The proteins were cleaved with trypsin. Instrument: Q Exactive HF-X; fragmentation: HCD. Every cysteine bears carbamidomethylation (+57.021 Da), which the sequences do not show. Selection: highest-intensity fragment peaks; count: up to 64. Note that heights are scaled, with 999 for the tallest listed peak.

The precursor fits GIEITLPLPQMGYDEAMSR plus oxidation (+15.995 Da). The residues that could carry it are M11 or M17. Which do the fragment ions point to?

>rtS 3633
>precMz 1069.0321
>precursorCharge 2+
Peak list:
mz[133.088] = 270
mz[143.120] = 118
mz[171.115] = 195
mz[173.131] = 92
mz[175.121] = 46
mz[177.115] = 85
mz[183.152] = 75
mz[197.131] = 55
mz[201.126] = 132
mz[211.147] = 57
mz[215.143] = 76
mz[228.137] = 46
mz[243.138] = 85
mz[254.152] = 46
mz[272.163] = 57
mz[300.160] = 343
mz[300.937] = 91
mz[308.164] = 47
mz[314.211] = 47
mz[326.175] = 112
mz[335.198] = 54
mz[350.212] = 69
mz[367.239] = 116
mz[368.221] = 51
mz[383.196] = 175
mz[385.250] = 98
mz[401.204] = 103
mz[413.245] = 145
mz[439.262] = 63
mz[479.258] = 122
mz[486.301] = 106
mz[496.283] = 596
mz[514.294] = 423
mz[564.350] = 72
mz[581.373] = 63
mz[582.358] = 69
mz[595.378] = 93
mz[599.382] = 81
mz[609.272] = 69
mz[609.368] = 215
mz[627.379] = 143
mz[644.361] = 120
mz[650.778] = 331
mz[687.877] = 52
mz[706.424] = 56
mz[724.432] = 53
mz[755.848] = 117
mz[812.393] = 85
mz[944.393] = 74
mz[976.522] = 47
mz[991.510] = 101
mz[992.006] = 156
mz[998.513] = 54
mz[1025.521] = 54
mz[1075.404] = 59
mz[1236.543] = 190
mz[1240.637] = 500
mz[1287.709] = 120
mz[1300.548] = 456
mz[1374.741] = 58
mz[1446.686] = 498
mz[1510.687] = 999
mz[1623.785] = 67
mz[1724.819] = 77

The location is M17: GIEITLPLPQMGYDEAM[+15.9949]SR. Checked against y5 at 609.272 and y8 at 944.393: M17 fits, no fit for M11.

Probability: 0.98
Identified fragments: 143.120 is a2 | 171.115 is b2 | 175.121 is y1 | 183.152 is int(LP-CO) | 197.131 is int(IT-H2O) | 211.147 is int(LP) | 215.143 is int(IT) | 243.138 is int(IE) | 272.163 is a3 | 300.160 is b3 | 385.250 is a4 | 413.245 is b4 | 486.301 is a5 | 496.283 is b5-H2O | 514.294 is b5 | 599.382 is a6 | 609.272 is y5 | 609.368 is b6-H2O | 627.379 is b6 | 650.778 is y11++ | 706.424 is b7-H2O | 724.432 is b7 | 755.848 is y13++ | 812.393 is y14++ | 944.393 is y8 | 1236.543 is y11-CH4SO | 1300.548 is y11 | 1446.686 is y13-CH4SO | 1510.687 is y13 | 1623.785 is y14 | 1724.819 is y15